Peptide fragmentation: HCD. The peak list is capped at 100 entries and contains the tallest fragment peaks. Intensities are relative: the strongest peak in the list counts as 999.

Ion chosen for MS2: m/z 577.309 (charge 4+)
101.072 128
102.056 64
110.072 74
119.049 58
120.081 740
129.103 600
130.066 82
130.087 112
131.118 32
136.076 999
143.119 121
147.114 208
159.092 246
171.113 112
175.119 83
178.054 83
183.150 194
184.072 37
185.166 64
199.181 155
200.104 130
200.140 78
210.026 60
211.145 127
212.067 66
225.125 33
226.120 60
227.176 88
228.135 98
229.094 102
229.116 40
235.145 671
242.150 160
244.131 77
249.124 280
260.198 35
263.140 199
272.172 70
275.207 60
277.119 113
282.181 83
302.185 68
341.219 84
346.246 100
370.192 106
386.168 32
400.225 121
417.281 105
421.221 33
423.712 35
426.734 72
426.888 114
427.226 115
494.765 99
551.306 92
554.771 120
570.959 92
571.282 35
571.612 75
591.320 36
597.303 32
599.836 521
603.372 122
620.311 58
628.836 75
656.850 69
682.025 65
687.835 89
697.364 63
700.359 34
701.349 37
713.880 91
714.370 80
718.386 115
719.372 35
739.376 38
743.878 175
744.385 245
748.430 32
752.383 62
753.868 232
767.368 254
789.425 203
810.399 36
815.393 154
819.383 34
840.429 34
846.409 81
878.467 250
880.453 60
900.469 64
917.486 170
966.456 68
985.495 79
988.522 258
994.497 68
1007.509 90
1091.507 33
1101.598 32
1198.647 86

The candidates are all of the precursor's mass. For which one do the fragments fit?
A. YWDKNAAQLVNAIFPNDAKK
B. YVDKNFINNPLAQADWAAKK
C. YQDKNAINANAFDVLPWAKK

Selected: B, YVDKNFINNPLAQADWAAKK. Matches among the b and y ions: 5 for A, 25 for B and 4 for C.

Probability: 0.99
Marked peaks:
101.072 Imm-Q
120.081 Imm-F
129.103 y1-H2O
130.087 y1-NH3
136.076 Imm-Y
147.114 y1
159.092 Imm-W
183.150 PL-CO internal
200.104 AQ internal
200.140 AK internal
211.145 PL internal
228.135 IN internal
229.094 NN internal
235.145 a2
244.131 DK internal
263.140 b2
275.207 y2
282.181 PLA internal
302.185 y5^2
346.246 y3
386.168 AQAD internal
400.225 y11^3
417.281 y4
494.765 y9^2
551.306 y10^2
554.771 b9^2
591.320 y11-NH3^2
599.836 y11^2
603.372 y5
620.311 b5
656.850 y12^2
682.025 y18^3
701.349 y6-NH3
713.880 y13^2
718.386 y6
739.376 a6
767.368 b6
789.425 y7
880.453 b7
900.469 y8-NH3
917.486 y8
988.522 y9
994.497 b8
1007.509 b18-H2O^2
1091.507 b9-NH3
1101.598 y10
1198.647 y11